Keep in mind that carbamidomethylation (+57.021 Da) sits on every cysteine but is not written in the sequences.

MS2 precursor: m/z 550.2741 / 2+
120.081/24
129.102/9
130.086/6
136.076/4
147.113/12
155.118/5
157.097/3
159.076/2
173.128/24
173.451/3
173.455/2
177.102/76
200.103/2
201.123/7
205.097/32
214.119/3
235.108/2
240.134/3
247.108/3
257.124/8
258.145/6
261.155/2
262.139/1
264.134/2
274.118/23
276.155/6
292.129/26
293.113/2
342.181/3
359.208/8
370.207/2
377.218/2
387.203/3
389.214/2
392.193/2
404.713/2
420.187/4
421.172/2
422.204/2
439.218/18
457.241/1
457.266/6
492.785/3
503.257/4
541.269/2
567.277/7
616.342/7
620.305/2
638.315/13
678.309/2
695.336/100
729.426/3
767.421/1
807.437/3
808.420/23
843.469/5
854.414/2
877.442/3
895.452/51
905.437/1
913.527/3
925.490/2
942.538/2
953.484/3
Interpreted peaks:
y1 +K 147.113
y2 +E 276.155
y3 +Y 439.218
y4 +Q 567.277
y5 +A 638.315
y6 +G 695.336
y7 +L 808.420
y7^2+ 404.713
y8 +S 895.452
b2 +GF 205.097
b3 +S 292.129
y1-H2O 129.102
y1-NH3 130.086
y2-H2O 258.145
y5-H2O 620.305
y6-NH3 678.309
y8-H2O 877.442
b3-H2O 274.118
b4-H2O 387.203
a2 177.102
a3 264.134
precursor-H2O^2+ 541.269
internal SL-CO 173.128
internal AQ 200.103
internal SL 201.123
internal FS 235.108
internal GAQ 257.124
internal YE 293.113
internal GAQY 420.187
internal QYE 421.172
immonium F 120.081
immonium Y 136.076
Hits:
  GFSLGAQYEK 99%
PTMs: none | Elemental formula: C50H74N12O16 | Precursor error: -0.8 ppm | Explained intensity: 85% | Cleavages seen: 8 of 9 | Measured neutral mass: 1098.534 Da | Order taken from the database: G1-F2
Likely interfering peptide: GVVNIINGAGGK/2 at m/z 549.82, with b2 157.097, y3 261.155, b4 370.207, y5 389.214, y6 503.257, y7 616.342, y8 729.426, y9 843.469, y10 942.538

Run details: Species listed for the study: Sulfurospirillum multivorans and Sulfurospirillum cavolei NBRC 109482. Proteomics of Sulfurospirillum multivorans and Sulfurospirillum cavolei to study fermentative hydrogen production. Cells were grown on pyruvate alone (fermentation) or pyruvate with fumarate as electron acceptor (respiration), and their proteomes were compared to identify the hydrogenase and enzymes involved in fermentation. Recorded for this sample: material: cells; extract: crude extract, short SDS gel cleanup. Digestion enzyme: trypsin. These are HCD spectra acquired on Orbitrap Fusion.